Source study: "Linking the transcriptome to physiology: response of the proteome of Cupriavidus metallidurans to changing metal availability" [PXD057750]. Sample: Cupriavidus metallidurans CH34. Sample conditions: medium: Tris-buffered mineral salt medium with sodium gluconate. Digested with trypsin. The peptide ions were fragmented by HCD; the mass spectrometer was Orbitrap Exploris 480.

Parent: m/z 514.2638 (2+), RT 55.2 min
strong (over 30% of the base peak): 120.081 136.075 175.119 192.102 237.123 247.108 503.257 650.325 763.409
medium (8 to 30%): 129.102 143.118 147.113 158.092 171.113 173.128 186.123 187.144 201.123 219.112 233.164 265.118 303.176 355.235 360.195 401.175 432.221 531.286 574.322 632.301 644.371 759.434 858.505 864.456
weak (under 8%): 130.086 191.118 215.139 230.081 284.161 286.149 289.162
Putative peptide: YTIFAEGAR
Est. probability: 0.99
Modifications: none
Monoisotopic mass: 1026.5134 Da
Mass error: -0.4 ppm
Share of listed intensity explained: 68%
Cleavages seen: 7 of 8
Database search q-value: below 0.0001
Organism: Cupriavidus metallidurans
Observed mass: 1026.513 Da
Ion assignments: 650.325 [y6], 136.075 [imm. Y], 763.409 [y7], 237.123 [a2], 503.257 [y5], 120.081 [imm. F], 175.119 [y1], 247.108 [b2-H2O], 303.176 [y3], 265.118 [b2], 864.456 [y8], 187.144 [internal TI-CO], 432.221 [y4], 158.092 [y1-NH3], 219.112 [internal FA], 360.195 [b3-H2O], 286.149 [y3-NH3], 215.139 [internal TI], 191.118 [internal FA-CO]